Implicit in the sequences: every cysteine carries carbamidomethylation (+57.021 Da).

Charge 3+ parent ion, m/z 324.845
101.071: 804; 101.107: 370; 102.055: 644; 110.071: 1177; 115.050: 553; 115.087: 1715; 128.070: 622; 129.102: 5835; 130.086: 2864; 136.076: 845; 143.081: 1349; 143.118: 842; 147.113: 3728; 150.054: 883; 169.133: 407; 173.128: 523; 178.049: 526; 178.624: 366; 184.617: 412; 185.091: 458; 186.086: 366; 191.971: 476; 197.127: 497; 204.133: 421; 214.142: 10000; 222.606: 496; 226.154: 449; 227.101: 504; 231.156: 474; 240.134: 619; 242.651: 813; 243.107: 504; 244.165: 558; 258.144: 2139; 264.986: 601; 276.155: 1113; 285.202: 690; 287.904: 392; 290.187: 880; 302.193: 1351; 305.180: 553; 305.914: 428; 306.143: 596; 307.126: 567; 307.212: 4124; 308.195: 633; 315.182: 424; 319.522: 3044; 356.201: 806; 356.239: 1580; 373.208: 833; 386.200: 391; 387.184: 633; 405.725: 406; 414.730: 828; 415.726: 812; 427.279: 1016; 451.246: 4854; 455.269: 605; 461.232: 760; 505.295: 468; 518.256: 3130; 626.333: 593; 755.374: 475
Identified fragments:
147.113	y1+ +K
276.155	y2+ +E
461.232	y4+ +GQ
518.256	y5+ +G
415.726	y8++ +RGV
451.246	y9++ +A
143.081	b2+ +AA
356.201	b4+ +RG
455.269	b5+ +V
129.102	y1-H2O+
130.086	y1-NH3+
258.144	y2-H2O+
386.200	y3-H2O+
387.184	y3-NH3+
222.606	y4-NH3++
115.087	a2+
427.279	a5+
243.107	int(GGQ)
101.071	Q immonium
101.107	K immonium
102.055	E immonium
Proposed peptides:
#1 AARGVGGQEK [high]
Mods: none
Calculated mass: 971.5148 Da
Explained intensity: 45%
Bonds covered: 7 of 9
Organism: Homo sapiens
Order not shown by the fragments: R3-G4, G7-Q8

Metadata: organism=Homo sapiens. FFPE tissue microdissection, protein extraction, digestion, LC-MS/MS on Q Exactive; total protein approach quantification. Experimental condition: material: colorectal tissue, microdissected cells (FFPE); clinical group: adenoma. Protein digestion was performed with trypsin. Fragmented using HCD.